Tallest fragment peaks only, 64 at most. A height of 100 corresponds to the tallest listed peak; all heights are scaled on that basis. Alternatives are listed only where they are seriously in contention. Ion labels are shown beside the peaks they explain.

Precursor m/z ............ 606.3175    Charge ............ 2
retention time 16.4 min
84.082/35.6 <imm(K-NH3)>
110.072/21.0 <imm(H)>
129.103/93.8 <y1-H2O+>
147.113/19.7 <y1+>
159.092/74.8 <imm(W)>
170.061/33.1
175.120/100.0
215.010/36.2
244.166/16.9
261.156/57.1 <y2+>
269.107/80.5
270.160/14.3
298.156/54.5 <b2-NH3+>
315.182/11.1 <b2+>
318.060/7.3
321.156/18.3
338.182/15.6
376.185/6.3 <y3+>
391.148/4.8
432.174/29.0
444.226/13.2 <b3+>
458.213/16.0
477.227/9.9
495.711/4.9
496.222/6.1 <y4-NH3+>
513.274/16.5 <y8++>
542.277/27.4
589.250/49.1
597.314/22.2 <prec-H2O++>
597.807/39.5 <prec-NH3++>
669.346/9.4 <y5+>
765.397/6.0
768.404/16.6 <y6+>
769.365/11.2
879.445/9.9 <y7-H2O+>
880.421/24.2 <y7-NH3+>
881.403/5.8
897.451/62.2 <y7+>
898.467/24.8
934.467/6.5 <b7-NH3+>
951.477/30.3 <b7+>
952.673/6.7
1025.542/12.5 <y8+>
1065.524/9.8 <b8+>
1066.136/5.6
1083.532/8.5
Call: WKEVRHDNK
Confidence: 99%
Modified residues: none
Formula: C53H82N18O15
Monoisotopic mass: 1210.6207 Da
Precursor mass error: -0.2 ppm
Cleavages seen: 7 of 8
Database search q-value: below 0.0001

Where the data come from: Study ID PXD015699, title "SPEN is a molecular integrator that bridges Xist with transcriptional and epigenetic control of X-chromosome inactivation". Source organism: Mus musculus. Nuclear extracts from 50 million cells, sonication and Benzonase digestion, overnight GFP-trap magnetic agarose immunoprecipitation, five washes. Experimental condition: material: nuclear extract; extract: GFP-trap immunoprecipitate. Protease: trypsin. Fragmentation was carried out by HCD, with Q Exactive HF-X as the instrument.